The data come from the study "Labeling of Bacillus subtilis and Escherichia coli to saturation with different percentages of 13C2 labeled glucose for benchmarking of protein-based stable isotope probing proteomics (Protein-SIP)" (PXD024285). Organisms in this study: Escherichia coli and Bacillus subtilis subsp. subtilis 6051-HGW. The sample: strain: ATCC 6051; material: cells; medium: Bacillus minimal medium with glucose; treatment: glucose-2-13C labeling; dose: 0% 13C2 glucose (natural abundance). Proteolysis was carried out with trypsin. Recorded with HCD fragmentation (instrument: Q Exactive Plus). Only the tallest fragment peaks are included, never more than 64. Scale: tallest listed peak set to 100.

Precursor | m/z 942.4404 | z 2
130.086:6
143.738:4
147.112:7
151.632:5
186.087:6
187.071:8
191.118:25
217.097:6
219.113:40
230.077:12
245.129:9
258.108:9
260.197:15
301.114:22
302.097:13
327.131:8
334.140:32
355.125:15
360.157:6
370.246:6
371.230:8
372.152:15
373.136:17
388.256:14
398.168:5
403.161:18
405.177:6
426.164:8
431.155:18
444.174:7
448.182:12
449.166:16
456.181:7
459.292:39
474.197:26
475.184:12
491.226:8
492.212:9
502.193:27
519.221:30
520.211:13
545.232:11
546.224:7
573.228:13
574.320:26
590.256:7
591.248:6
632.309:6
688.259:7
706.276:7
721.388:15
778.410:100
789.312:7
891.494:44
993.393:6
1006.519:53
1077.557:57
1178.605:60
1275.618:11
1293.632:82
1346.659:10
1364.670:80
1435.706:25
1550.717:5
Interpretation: FADN[Deamidated]AADTADIGFDAQLK (leaning, 80%); alternatively FADNAADTADIGFDAQLK isolated at M+1 (doubtful, 20%)
From protein: Flagellin (hag, P02968)
Residues: 202-219
Taxon: Bacillus subtilis
Assignments for the first candidate:
130.086	y1-NH3
147.112	y1
187.071	internal-AD
191.118	a2
219.113	b2
258.108	internal-N[Deamidated]AA
260.197	y2
302.097	internal-ADN[Deamidated]
334.140	b3
370.246	y3-H2O
371.230	y3-NH3
373.136	internal-ADN[Deamidated]A
388.256	y3
431.155	b4-H2O
449.166	b4
459.292	y4
502.193	b5-H2O
573.228	b6-H2O
574.320	y5
688.259	b7-H2O
721.388	y6
778.410	y7
789.312	b8-H2O
891.494	y8
1006.519	y9
1077.557	y10
1178.605	y11
1275.618	y12-H2O
1293.632	y12
1346.659	y13-H2O
1364.670	y13
1435.706	y14